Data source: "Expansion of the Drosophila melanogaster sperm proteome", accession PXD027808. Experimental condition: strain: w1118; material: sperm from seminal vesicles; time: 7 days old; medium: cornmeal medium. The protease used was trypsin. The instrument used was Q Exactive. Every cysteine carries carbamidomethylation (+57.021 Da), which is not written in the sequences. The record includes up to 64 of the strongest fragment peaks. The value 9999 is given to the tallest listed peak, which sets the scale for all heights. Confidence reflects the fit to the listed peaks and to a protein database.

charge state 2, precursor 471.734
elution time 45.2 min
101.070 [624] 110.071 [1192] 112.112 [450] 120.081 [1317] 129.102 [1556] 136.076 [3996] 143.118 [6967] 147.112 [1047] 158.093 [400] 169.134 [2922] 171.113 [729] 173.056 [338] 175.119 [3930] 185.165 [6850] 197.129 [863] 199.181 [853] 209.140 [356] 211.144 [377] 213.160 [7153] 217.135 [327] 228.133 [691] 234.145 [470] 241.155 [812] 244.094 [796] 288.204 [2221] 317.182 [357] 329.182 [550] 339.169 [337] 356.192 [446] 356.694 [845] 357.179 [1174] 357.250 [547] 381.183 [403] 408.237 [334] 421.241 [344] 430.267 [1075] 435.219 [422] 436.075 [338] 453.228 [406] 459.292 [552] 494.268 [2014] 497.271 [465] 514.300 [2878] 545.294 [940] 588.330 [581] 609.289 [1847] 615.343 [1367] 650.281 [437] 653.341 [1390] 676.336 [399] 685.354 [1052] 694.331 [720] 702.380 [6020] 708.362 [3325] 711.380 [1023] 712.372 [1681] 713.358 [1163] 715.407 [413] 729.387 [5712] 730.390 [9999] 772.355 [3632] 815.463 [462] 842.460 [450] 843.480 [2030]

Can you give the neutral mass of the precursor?
First m/z − 1.00728, then × 2: 941.453 Da.

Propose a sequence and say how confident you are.
GIYDIM[Oxidation]SK
Match probability: 0.99

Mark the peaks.
129.102	y1-18
136.076	immonium Y
143.118	a2
147.112	y1
171.113	b2
234.145	y2
317.182	y3-64
381.183	y3
430.267	y4-64
494.268	y4
545.294	y5-64
609.289	y5
772.355	y6

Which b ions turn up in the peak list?
b2.

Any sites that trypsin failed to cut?
It has none.